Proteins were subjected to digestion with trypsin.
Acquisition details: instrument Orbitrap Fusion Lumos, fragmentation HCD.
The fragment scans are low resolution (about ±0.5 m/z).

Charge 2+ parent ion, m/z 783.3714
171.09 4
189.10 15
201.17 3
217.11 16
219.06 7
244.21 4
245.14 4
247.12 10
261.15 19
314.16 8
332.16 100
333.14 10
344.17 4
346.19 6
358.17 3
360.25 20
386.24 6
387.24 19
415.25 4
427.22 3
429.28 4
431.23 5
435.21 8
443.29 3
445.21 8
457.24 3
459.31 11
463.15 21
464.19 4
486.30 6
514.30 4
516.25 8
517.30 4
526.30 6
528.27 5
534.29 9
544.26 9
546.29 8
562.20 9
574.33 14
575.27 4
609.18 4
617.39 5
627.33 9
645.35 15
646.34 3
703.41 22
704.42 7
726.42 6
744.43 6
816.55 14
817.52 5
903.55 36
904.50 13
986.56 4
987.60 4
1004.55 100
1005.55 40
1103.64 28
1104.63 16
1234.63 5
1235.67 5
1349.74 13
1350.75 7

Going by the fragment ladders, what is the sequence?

Precursor (2+) at m/z 783.3714: neutral mass 1564.728 Da.

Reading the y ions from the C-terminus, with water plus a proton (19.018) as the start:
y2 261.15: +242.13 = a gap, perhaps E + L/I, or K/Q + N
y3 360.25: +99.10 = V
y4 459.31: +99.06 = V
y5 574.33: +115.02 = D
y6 703.41: +129.08 = E
y7 816.55: +113.14 = L/I
y8 903.55: +87.00 = S
y9 1004.55: +101.00 = T
y10 1103.64: +99.09 = V
y11 1234.63: +130.99 = M
y12 1349.74: +115.11 = D
From the final y ion to the full peptide (MH+): 216.00 = a gap, perhaps D + T, or E + S

We read the b series from the N-terminus, starting from a proton (1.007):
b2 217.11: +216.10 = a gap, perhaps D + T, or E + S
b3 332.16: +115.05 = D
b4 463.15: +130.99 = M
b5 562.20: +99.05 = V

Sequence with mass gaps: [216.10 Da]DMVTSLEDVV[242.13 Da]. Leu and Ile weigh the same, so both are written L.

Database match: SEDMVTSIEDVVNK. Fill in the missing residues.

The gap of 216.10 is SE, calculated 216.075.
The gap of 242.13 is NK, calculated 242.138.
Calculated mass 1564.729 Da; observed 1564.728 Da.

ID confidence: almost certain
Assigned peaks:
1004.55 y9
332.16 b3
1005.55 y9 iso1
903.55 y8
1103.64 y10
703.41 y6
463.15 b4
360.25 y3
261.15 y2
217.11 b2
1104.63 y10 iso1
189.10 a2
645.35 b6-H2O
574.33 y5
816.55 y7
904.50 y8 iso1
1349.74 y12
459.31 y4
544.26 b5-H2O
562.20 b5
534.29 a5
445.21 b4-H2O
435.21 a4
314.16 b3-H2O
1350.75 y12 iso1
704.42 y6 iso1
1234.63 y11
817.52 y7 iso1
244.21 y2-NH3
464.19 b4 iso1
986.56 y9-H2O
575.27 y5 iso1
646.34 b6-H2O iso1
443.29 y8-H2O²⁺